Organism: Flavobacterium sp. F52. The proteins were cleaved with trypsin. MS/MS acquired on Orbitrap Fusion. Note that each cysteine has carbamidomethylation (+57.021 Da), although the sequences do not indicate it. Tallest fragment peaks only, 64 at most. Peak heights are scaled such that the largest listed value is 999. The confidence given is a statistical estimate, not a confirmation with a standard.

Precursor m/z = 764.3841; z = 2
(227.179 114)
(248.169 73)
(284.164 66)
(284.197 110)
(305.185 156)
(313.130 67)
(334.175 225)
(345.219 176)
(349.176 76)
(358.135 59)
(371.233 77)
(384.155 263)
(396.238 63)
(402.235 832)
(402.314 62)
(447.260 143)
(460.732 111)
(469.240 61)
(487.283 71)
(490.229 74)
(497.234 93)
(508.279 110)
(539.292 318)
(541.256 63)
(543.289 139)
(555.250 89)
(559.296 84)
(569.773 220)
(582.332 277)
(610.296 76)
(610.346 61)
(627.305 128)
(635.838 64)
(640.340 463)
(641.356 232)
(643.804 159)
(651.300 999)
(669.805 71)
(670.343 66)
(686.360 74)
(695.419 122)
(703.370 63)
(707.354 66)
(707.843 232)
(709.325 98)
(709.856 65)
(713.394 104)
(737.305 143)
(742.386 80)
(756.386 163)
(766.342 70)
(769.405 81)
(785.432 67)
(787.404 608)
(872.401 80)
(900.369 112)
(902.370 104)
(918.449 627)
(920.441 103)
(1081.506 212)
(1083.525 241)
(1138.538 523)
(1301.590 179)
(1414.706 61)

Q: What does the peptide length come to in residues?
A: It has 13 residues.

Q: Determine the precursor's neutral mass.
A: 1526.754 Da, which is the difference m/z − 1.00728 multiplied by 2.

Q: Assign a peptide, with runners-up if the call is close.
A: LLYGYMFTHPGTK (confidence 99%)

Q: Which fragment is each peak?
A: 651.300: y11 2+ | 402.235: y4 | 918.449: y8 | 787.404: y7 | 1138.538: y10 | 640.340: y6 | 539.292: y5 | 384.155: int. YGY | 707.843: y12 2+ | 334.175: int. LYG | 569.773: y10 2+ | 1081.506: y9 | 1301.590: y11 | 305.185: y3 | 447.260: b4 | 227.179: b2 | 769.405: y7-H2O | 541.256: y9 2+ | 1414.706: y12